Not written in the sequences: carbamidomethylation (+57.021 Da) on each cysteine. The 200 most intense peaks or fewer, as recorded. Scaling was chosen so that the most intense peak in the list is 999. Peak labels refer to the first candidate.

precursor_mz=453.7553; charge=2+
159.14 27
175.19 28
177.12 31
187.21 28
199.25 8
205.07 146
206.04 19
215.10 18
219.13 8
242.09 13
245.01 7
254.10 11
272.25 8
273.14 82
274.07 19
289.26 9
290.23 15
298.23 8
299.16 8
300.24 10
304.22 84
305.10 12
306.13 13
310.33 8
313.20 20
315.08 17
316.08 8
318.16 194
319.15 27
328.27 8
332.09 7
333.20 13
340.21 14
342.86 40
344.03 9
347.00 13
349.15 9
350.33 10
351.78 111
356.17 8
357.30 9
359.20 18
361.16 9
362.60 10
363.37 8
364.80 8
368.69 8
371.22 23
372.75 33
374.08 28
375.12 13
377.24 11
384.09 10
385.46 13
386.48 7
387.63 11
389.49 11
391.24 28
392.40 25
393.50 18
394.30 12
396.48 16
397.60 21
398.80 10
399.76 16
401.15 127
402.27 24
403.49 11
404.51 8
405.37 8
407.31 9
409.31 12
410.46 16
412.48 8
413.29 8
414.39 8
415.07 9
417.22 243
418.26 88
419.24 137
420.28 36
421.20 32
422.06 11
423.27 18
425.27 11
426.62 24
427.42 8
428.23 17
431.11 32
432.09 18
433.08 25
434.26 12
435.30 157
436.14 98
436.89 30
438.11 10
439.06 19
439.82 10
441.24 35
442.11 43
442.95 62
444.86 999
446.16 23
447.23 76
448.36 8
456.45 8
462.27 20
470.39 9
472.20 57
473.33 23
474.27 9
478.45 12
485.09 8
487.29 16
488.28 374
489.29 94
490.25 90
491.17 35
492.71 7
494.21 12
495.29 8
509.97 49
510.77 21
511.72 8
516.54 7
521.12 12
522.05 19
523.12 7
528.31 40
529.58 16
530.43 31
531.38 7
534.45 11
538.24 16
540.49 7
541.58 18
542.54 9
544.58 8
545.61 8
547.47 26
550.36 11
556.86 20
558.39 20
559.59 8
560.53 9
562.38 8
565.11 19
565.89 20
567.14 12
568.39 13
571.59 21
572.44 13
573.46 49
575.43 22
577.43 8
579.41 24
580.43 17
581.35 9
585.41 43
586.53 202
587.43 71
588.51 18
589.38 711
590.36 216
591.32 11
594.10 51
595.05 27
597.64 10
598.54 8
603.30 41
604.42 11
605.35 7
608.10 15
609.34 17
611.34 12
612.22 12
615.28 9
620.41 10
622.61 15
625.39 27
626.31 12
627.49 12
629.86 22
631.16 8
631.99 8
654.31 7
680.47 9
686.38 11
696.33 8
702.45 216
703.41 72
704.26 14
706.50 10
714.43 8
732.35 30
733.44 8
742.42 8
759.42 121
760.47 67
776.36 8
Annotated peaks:
- 175.19: y1
- 304.22: y2
- 417.22: y3
- 488.28: y4
- 589.38: y5
- 702.45: y6
- 351.78: y6++
- 759.42: y7
- 205.07: b2
- 318.16: b3
- 419.24: b4
- 603.30: b6
- 732.35: b7
- 401.15: b4-H2O
- 472.20: b5-H2O
- 585.41: b6-H2O
- 177.12: a2
- 391.24: a4
- 462.27: a5
- 444.86: prec-H2O++
- 402.27: b4-H2O M+1
- 418.26: y3 M+1
- 420.28: b4 M+1
- 473.33: b5-H2O M+1
- 489.29: y4 M+1
- 590.36: y5 M+1
- 604.42: b6 M+1
- 703.41: y6 M+1
- 733.44: b7 M+1
- 760.47: y7 M+1
First choice: FGLTALER (confident, 99%)
PTMs: none
Molecular formula: C41H67N11O12
Calculated mass: 905.4971 Da
Error: -1.1 ppm
Matched intensity: 57%
Cleavages seen: 7 of 7
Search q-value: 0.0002
Neutral mass: 905.496 Da

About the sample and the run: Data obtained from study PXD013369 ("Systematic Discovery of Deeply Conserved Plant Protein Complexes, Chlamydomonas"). The sample was prepared from Chlamydomonas reinhardtii. The sample: run type: fraction series; strain: UTEX 2337 (cell wall-less); material: whole cells; extract: nuclear extract (CelLytic PN kit); method: size exclusion fractionation (BioSep-SEC-s4000), Orbitrap Fusion; fraction: 27. Proteins were proteolysed with trypsin. Fragment tolerance: 0.5 m/z.